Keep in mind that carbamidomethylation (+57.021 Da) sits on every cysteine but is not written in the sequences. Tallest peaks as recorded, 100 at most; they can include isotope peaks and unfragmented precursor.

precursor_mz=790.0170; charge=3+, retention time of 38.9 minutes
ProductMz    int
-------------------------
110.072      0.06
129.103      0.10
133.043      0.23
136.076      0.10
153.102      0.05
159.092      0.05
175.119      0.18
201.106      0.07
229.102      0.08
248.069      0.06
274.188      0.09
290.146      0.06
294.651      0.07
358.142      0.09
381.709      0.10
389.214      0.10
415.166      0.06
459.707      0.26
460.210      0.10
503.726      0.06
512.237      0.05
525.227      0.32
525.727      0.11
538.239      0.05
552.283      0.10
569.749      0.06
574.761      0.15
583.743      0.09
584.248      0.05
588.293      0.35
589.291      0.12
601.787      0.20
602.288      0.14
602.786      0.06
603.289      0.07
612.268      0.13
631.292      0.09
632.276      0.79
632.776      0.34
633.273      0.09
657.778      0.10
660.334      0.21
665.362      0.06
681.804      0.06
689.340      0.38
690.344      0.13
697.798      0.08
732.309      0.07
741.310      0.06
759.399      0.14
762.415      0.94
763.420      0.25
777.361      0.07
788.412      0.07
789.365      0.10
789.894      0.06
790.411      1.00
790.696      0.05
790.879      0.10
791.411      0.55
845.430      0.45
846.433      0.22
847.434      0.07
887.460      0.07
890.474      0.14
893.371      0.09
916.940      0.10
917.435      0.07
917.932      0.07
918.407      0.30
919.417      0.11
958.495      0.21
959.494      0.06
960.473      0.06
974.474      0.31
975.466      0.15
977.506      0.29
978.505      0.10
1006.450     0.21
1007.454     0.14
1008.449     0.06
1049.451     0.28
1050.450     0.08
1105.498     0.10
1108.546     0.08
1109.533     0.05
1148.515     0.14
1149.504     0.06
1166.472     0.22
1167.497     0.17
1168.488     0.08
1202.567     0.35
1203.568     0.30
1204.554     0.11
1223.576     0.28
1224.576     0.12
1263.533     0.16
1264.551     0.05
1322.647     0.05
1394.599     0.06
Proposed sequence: CSCKPPYLCPMEGVTPVCGR [confident, 99%]
Formula: C98H158N28O30S5 | Error: -0.4 ppm | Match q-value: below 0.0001 | Observed mass: 2367.029 Da | Order taken from the database: C1-S2, C3-K4, P5-Y7, P16-G19
Peaks accounted for: 175.119 [y1], 588.293 [y5], 294.651 [y5(2+)], 689.340 [y6], 788.412 [y7], 845.430 [y8], 974.474 [y9], 1202.567 [y11], 601.787 [y11(2+)], 681.804 [y12(2+)], 916.940 [y16(2+)], 248.069 [b2], 893.371 [b7], 1006.450 [b8], 503.726 [b8(2+)], 1166.472 [b9], 583.743 [b9(2+)], 1263.533 [b10], 632.276 [b10(2+)], 697.798 [b11(2+)], 133.043 [a1], 201.106 [internal-PM-28], 229.102 [internal-PM], 358.142 [internal-PME], 415.166 [internal-PMEG], 631.292 [internal-PPYLC], 136.076 [imm(Y)], 584.248 [b9(2+) iso1], 589.291 [y5 iso1], 602.288 [y11(2+) iso1], 602.786 [y11(2+) iso2], 603.289 [y11(2+) iso3], 632.776 [b10(2+) iso1], 633.273 [b10(2+) iso2], 690.344 [y6 iso1], 846.433 [y8 iso1], 847.434 [y8 iso2], 917.435 [y16(2+) iso1], 917.932 [y16(2+) iso2], 1007.454 [b8 iso1], 1008.449 [b8 iso2], 1203.568 [y11 iso1]

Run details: Biological source: Scophthalmus maximus. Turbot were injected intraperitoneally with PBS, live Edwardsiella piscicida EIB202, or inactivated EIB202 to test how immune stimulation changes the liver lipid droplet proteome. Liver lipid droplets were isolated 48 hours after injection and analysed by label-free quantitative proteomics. Conditions of this sample: material: liver lipid droplets; time: 48 hours post-injection; treatment: PBS injection (control). Digestion enzyme: trypsin. Note that the data were acquired on Q Exactive HF with HCD fragmentation.